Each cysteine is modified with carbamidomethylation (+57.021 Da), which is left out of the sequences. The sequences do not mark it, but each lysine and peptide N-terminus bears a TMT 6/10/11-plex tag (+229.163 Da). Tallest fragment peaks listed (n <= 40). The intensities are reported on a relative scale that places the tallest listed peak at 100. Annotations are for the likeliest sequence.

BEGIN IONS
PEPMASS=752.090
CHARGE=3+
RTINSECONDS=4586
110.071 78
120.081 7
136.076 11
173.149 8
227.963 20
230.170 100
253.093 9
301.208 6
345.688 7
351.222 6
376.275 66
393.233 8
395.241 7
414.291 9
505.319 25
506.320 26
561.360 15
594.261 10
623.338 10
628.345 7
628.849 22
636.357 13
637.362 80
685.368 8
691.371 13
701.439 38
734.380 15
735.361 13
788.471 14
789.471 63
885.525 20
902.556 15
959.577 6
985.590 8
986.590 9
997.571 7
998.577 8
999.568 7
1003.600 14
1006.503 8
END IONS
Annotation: 376.28 [y1+ +K] | 505.32 [y2+ +E] | 701.44 [y4+ +PV] | 351.22 [y4++] | 788.47 [y5+ +S] | 885.53 [y6+ +P] | 999.57 [y7+ +N] | 301.21 [b1+ +A] | 414.29 [b2+ +L] | 561.36 [b3+ +F] | 789.47 [b5+ +LD] | 902.56 [b6+ +L] | 1003.60 [b7+ +T] | 628.35 [b9++ +HD] | 685.37 [b10++ +N] | 985.59 [b7-H2O+] | 253.09 [int HD] | 110.07 [immonium H] | 120.08 [immonium F] | 230.17 [cleaved tag] | 986.59 [b7-H2O+ isotope]
Candidate: ALFLDLTHDNPSPVEK 99%
Modifications: only the fixed ones; Calculated mass: 2253.2411 Da; Explained intensity: 64%; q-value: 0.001; Order not shown by the fragments: L4-D5, H8-D9, P13-V14

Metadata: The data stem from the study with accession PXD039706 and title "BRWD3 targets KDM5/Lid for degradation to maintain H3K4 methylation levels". The biological source of the sample is Drosophila melanogaster. Experimental condition: material: embryos; time: 18-24 h after egg laying; extract: anti-HA immunoprecipitation; mixed conditions: BRWD3-HA IP and Oregon-R control IP, 3 replicates each. Digest: trypsin. Fragmentation by HCD; spectra measured on Orbitrap Fusion.